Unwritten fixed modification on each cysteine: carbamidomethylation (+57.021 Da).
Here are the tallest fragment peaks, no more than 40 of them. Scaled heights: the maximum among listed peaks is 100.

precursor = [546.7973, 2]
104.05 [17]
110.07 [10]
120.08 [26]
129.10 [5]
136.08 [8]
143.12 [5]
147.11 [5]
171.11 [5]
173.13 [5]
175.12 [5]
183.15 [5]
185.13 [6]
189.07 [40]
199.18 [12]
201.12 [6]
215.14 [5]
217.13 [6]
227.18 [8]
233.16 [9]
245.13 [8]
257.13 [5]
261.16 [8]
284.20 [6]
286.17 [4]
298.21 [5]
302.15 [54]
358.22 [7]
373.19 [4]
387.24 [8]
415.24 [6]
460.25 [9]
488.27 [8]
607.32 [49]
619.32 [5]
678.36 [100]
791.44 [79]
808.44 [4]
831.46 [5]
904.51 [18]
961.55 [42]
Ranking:
  MGLLAFRDVA, 0.99
Modifications: none; Calculated monoisotopic mass: 1091.5798 Da; Precursor mass error: +0.3 ppm; Intensity explained: 76%; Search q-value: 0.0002; Neutral mass: 1091.580 Da
Peak annotations: 678.36 (y6) | 791.44 (y7) | 302.15 (b3) | 607.32 (y5) | 961.55 (y9) | 189.07 (b2) | 120.08 (F immonium) | 104.05 (M immonium) | 199.18 (int. LL-28) | 460.25 (y4) | 387.24 (a4) | 227.18 (int. LL) | 185.13 (int. LA) | 284.20 (int. GLL) | 415.24 (b4) | 298.21 (int. LLA) | 171.11 (y2-18)

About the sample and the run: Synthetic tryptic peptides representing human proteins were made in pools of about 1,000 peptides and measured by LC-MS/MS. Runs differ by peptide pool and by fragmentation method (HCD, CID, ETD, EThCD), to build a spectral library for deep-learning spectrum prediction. Conditions of this sample: run type: standard; material: synthetic tryptic peptide pool. The measurements used Orbitrap Fusion ETD as the mass spectrometer and HCD for fragmentation. Source: synthetic peptides.